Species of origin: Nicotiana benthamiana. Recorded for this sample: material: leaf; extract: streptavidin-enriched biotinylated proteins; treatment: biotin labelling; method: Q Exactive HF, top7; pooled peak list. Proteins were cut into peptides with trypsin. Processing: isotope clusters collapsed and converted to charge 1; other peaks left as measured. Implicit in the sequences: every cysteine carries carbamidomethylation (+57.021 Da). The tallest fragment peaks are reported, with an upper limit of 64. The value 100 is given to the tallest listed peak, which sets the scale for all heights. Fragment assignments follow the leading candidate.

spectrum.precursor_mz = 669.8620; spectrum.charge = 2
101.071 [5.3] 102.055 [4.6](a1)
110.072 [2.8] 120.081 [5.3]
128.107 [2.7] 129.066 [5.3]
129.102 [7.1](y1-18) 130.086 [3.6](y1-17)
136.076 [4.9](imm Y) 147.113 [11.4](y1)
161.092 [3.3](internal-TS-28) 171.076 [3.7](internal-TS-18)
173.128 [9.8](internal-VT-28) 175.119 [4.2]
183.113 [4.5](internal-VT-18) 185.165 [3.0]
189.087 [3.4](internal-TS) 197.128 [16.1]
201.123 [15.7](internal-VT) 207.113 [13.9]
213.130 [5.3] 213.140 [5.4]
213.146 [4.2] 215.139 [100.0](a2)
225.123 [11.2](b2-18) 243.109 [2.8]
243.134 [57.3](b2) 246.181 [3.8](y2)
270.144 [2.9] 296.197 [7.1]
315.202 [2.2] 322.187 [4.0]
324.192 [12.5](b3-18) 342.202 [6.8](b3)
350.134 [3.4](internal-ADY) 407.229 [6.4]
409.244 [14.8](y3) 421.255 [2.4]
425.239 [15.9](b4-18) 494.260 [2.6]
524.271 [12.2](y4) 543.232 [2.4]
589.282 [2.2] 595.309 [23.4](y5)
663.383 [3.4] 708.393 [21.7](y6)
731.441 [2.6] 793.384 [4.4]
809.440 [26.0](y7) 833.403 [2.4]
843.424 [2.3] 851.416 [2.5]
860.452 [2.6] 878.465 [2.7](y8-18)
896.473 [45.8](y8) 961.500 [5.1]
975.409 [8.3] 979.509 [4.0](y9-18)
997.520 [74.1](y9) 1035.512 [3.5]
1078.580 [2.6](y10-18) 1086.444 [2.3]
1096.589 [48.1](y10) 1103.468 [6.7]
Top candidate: EIVTSTLADYVK (confident, 99%)
Mods: none
Calculated monoisotopic mass: 1337.7078 Da
Mass error: +1.2 ppm
Cleavages seen: 10 of 11
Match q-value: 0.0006
Neutral mass: 1337.709 Da
Order taken from the database: E1-I2